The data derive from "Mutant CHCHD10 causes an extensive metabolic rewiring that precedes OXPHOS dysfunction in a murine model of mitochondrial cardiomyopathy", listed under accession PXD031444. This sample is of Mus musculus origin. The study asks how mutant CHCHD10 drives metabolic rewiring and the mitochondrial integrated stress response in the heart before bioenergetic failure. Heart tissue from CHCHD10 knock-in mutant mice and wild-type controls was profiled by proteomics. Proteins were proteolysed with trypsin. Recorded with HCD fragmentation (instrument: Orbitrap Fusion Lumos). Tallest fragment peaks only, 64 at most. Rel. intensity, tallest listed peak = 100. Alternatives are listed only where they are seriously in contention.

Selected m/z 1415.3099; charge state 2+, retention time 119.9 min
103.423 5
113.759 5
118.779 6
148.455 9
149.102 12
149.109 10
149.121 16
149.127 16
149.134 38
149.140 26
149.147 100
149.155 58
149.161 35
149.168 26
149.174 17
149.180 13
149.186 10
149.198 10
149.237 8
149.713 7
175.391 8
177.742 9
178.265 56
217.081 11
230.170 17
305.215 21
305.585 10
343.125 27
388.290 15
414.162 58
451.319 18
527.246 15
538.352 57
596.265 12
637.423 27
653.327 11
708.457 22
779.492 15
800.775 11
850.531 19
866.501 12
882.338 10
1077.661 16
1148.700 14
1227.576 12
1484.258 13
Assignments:
| m/z | ion |
|---|---|
| 451.32 | y1 |
| 538.35 | y2 |
| 637.42 | y3 |
| 708.46 | y4 |
| 779.49 | y5 |
| 850.53 | y6 |
| 1077.66 | y9 |
| 1148.70 | y10 |
| 343.13 | b3 |
| 414.16 | b4 |
| 527.25 | b5 |
| 596.27 | b6-H2O |
| 305.22 | whole tag |
Likeliest peptide: [+42.0106]-GDQALSFLK[+304.2071]DFLAGGIAAAVSK[+304.2071]
Confidence: firm
Modifications: acetylation on the N-terminus, a TMTpro tag on K9 and a TMTpro tag on K22
Chemical formula: C117[13C]14H211N27[15N]4O37
Source protein: ADP/ATP translocase 1 (Slc25a4, P48962)
Protein positions: 2-23
Observed mass: 2828.605 Da
Order not fixed by the main ion series: G1-Q3, S6-L12, G14-I16